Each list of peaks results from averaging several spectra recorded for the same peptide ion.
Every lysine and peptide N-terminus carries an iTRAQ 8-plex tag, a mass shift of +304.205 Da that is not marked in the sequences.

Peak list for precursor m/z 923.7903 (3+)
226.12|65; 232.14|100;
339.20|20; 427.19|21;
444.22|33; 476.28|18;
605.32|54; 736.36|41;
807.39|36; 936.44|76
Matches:
- GNEMAEVLMDFPQLTMTLPDGR 0.90
Explained intensity: 100%; Bond coverage: 7 of 21
Fragment annotation:
- 226.12: int. PQ
- 232.14: y2
- 339.20: int. PQL
- 427.19: y4-NH3
- 444.22: y4
- 476.28: b2
- 605.32: b3
- 736.36: b4
- 807.39: b5
- 936.44: b6

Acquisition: The sample under study is from Arabidopsis thaliana. Precursors were fragmented using HCD.